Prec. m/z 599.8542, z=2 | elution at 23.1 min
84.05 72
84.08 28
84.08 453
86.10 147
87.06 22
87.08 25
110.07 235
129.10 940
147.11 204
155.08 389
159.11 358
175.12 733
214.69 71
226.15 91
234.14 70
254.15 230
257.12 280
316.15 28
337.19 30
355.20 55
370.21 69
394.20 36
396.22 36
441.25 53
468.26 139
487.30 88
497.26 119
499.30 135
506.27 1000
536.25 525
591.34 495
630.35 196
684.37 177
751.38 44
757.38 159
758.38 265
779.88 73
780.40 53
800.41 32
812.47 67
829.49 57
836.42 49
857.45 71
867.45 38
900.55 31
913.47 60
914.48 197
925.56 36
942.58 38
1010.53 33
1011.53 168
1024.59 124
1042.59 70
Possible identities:
- GAQLAKDIARR | confident
Precursor error: -0.3 ppm
Share of listed intensity explained: 30%
Bond coverage: 5 of 10
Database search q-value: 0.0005
Source protein: U2 small nuclear ribonucleoprotein A' (Snrpa1, P57784)
Taxon: Mus musculus
Measured neutral mass: 1197.694 Da
Peak labels: {"y1": 175.12, "parent-NH3++": 591.34, "imm. K-NH3": 84.08, "b3": 257.12, "b7": 684.37, "imm. L/I": 86.10, "b10": 1024.59, "imm. Q-NH3": 84.05, "b4": 370.21, "y7-NH3": 812.47, "b5": 441.25, "y8": 942.58, "y8-NH3": 925.56}

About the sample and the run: The sample derives from Mus musculus. Sample conditions: material: nuclear extract; extract: GFP-trap immunoprecipitate. Peptides were generated by digestion with trypsin. MS/MS on Q Exactive HF-X, fragmentation by HCD.